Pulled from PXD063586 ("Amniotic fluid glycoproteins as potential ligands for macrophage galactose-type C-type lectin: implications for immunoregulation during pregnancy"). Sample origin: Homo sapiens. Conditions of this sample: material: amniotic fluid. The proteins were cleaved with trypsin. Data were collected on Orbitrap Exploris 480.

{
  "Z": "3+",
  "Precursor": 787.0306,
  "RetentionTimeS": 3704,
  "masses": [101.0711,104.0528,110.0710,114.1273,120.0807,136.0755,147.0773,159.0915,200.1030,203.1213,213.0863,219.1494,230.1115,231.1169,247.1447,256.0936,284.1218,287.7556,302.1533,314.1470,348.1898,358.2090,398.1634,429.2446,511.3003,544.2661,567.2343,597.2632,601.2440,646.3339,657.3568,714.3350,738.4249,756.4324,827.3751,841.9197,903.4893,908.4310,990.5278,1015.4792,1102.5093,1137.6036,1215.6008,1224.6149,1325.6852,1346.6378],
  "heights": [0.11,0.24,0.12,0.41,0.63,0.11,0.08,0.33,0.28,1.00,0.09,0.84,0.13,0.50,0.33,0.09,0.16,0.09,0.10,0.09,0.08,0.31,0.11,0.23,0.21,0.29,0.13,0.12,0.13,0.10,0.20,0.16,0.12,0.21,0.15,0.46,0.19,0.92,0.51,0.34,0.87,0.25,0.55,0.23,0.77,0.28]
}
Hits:
1. MVAQNPGEWMLSC[Methylthio]QNLNHLK	99%
Formula: C100H159N29O29S4 | Calculated monoisotopic mass: 2358.0741 Da | Error: -1.8 ppm | Intensity explained: 46% | Backbone bonds with an ion: 10 of 19 | Taxon: Homo sapiens | Precursor neutral mass: 2358.070 Da
Labelled peaks: 203.1213 a_2; 908.4310 y_15²⁺; 1102.5093 y_9; 1215.6008 y_10; 231.1169 b_2; 1015.4792 y_8; 159.0915 imm(W); 200.1030 int. AQ; 1346.6378 y_11; 104.0528 imm(M); 511.3003 y_4; 827.3751 b_8; 601.2440 int. PGEWM; 110.0710 imm(H); 738.4249 y_6; 101.0711 imm(Q); 302.1533 b_3; 314.1470 int. AQN